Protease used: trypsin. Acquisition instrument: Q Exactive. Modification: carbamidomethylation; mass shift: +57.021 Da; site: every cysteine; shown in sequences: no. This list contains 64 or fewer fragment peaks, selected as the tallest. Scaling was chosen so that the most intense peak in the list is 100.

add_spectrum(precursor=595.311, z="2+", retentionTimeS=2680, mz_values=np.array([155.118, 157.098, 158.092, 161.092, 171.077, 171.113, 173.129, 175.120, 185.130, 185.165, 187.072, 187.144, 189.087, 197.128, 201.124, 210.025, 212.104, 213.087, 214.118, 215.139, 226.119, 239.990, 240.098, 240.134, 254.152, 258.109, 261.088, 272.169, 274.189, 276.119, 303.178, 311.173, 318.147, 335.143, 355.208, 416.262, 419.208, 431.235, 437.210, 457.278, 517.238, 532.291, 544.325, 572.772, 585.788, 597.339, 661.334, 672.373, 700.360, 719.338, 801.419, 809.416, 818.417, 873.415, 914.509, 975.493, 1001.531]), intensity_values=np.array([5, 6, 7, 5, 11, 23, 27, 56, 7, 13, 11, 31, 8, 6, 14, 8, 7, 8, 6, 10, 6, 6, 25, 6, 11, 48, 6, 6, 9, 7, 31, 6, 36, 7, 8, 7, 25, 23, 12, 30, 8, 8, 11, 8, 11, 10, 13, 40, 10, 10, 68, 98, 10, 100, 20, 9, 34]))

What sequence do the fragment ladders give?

Charge 2+ and m/z 595.311 put the neutral mass of the precursor at 1188.607 Da.

y ladder, starting at 19.018 for water plus a proton, read from the C-terminus:
y1 175.120: +156.102 = R
y(n) 303.178: +128.058 = a gap that may be Q, or A + G (this step gives no order)
y(n) 431.235: +128.057 = Q
y(n) 544.325: +113.090 = L/I
y(n) 672.373: +128.048 = Q
y(n) 801.419: +129.046 = E
y(n) 914.509: +113.090 = L/I
y(n) 1001.531: +87.022 = S
Intact peptide (MH+) less the final y ion: 188.08 = a gap that may be S + T (this step gives no order)

b ions: N-terminus first, starting mass one proton (1.007):
b2 189.087: +188.080 = a gap that may be G + M, or S + T (this step gives no order)
b3 276.119: +87.032 = S

What the steps support is {188.080}SLEQLQ{128.058}R; they leave the rest open. Read L as L or I.

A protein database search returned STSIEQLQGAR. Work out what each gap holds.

- ST: calculated 188.080, observed 188.080
- GA: calculated 128.059, observed 128.058
Total: 1188.610 Da calculated, 1188.607 Da from the precursor.

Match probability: 0.99
Peak annotations: y1 175.120, y3 303.178, y4 431.235, y5 544.325, y6 672.373, y7 801.419, y8 914.509, y9 1001.531, b2 189.087, b3 276.119, y1-NH3 158.092, b2-H2O 171.077, b3-H2O 258.109, a2 161.092